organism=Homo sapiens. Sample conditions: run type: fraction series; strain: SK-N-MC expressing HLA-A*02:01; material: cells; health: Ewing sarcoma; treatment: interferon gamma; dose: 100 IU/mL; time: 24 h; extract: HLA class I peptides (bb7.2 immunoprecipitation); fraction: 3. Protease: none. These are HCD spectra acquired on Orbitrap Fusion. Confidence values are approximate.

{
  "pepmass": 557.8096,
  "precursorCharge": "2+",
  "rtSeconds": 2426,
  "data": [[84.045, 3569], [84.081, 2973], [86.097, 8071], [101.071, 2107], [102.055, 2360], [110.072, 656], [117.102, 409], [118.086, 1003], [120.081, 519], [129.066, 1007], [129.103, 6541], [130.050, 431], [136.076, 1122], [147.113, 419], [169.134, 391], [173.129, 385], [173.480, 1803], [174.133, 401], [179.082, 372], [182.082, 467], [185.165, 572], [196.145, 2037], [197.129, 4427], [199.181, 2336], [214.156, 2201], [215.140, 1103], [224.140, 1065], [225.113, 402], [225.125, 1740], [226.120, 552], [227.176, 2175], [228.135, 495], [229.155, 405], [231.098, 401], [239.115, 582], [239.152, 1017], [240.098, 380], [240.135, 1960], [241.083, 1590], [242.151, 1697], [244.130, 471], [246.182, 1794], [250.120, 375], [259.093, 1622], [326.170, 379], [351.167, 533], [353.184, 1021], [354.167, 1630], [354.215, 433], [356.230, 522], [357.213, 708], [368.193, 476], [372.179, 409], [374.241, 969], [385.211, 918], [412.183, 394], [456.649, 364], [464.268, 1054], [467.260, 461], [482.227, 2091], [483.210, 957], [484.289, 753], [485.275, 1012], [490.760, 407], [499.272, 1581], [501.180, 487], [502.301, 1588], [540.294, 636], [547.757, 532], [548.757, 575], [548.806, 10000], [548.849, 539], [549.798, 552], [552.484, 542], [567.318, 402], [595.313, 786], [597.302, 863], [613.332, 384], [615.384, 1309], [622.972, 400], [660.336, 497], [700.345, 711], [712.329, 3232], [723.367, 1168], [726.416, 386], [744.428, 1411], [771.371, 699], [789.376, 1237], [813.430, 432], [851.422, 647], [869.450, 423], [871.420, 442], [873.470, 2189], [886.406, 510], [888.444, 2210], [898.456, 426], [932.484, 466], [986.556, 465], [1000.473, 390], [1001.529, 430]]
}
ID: QLEEIQQKV (prob. 0.99)
Chemical formula: C48H83N13O17
Theoretical neutral mass: 1113.6030 Da
Backbone bonds with an ion: 8 of 8
Protein match: SEC14 domain and spectrin repeat-containing protein 1 (SESTD1, Q86VW0)
Protein positions: 273-281
Observed mass: 1113.605 Da
Identified fragments: 548.806 -> p-H2O 2+, 86.097 -> immonium L/I, 84.045 -> immonium E-H2O, 84.081 -> immonium K-NH3, 102.055 -> immonium E, 214.156 -> a2, 873.470 -> y7, 101.071 -> a1, 482.227 -> b4-H2O, 246.182 -> y2, 225.125 -> b2-NH3, 242.151 -> b2, 354.167 -> b3-NH3, 259.093 -> int EE, 241.083 -> int EE-H2O, 502.301 -> y4, 499.272 -> b8 2+, 744.428 -> y6, 615.384 -> y5, 723.367 -> b6-H2O, 224.140 -> b2-H2O, 353.184 -> b3-H2O, 485.275 -> y4-NH3, 118.086 -> y1, 374.241 -> y3, 483.210 -> b4-NH3, 595.313 -> b5-H2O, 484.289 -> y4-H2O, 357.213 -> y3-NH3, 851.422 -> b7-H2O, 356.230 -> y3-H2O, 986.556 -> y8, 372.179 -> int LEE, 490.760 -> b8-NH3 2+, 229.155 -> y2-NH3, 231.098 -> int EE-CO, 726.416 -> y6-H2O